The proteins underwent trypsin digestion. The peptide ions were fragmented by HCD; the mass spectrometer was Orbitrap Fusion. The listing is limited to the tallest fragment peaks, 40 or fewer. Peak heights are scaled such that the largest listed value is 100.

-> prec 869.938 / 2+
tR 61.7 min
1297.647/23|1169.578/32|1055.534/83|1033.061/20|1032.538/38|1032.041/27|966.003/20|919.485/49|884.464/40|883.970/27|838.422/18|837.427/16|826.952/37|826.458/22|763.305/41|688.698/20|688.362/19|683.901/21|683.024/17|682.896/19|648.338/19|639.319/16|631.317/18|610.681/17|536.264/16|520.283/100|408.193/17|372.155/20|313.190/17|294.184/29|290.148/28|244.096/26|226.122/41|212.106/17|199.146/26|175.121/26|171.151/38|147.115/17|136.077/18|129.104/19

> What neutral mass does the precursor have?
The calculation (m/z − 1.00728) × 2 returns 1737.861 Da.

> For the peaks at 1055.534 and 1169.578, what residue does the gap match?
The match is asparagine (N): gap 114.044, residue mass 114.043.

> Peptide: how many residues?
Length: 15 residues.

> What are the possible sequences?
  VVNEGANPFYQPEFK | 99%

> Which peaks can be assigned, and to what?
147.115  y(1)
294.184  y(2)
520.283  y(4)
648.338  y(5)
1055.534  y(8)
1169.578  y(9)
1297.647  y(11)
199.146  b(2)
313.190  b(3)
129.104  y(1)-H2O
631.317  y(5)-NH3
171.151  a(2)
372.155  NEGA internal
408.193  PFY internal
136.077  immonium Y

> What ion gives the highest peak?
That peak, m/z 520.283, is y(4): the last 4 residues (PEFK), charge 1+.

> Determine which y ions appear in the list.
y1, y2, y4, y5, y8, y9 and y11.

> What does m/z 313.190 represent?
m/z 313.190 is b(3): the first 3 residues (VVN), charge 1+.

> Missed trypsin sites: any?
No missed sites.